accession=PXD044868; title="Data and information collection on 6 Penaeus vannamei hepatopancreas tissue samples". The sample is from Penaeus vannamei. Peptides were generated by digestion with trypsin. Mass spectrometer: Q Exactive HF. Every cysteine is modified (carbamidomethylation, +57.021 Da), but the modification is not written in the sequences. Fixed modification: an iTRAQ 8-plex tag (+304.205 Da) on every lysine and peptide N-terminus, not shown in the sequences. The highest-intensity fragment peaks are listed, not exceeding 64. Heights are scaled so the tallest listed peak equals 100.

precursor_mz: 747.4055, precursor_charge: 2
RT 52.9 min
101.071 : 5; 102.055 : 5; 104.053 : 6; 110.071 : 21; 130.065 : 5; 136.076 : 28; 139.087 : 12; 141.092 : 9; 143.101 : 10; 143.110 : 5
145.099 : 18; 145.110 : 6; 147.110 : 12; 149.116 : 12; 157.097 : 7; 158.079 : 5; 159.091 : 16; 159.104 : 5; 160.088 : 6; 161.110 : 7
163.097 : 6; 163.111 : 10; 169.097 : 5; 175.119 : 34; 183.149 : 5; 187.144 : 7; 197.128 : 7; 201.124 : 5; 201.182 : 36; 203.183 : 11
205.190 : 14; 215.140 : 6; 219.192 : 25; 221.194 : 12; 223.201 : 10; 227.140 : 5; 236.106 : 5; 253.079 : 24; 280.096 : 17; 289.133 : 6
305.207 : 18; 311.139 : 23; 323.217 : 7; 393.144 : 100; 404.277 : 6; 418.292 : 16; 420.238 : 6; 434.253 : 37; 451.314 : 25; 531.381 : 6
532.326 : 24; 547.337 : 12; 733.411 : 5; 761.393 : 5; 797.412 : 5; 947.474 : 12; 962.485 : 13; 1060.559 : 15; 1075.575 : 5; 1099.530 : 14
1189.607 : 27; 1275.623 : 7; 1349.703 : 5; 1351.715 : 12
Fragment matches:
m/z 175.12: y1 +R
m/z 532.33: y4 +IIM
m/z 761.39: y6 +ND
m/z 947.47: y7 +W
m/z 1060.56: y8 +I
m/z 434.25: b1 +E
m/z 547.34: b2 +I
m/z 733.41: b3 +W
m/z 962.49: b5 +ND
m/z 1075.58: b6 +I
m/z 289.13: y2-NH3
m/z 102.06: imm E
m/z 104.05: imm M
m/z 159.09: imm W
Possible peptides:
#1 EIWNDIIMR - 99%
Mods: only the fixed ones
Theoretical neutral mass: 1492.8015 Da
Mass error: -3.4 ppm
Explained intensity: 23%
Backbone bonds with an ion: 6 of 8
Protein: Squamous cell carcinoma antigen recognized by T-cells 3 (C7M84_002514, A0A3R7MK18)
Taxon: Penaeus vannamei
Residues the ladder does not order: N4-D5, I7-M8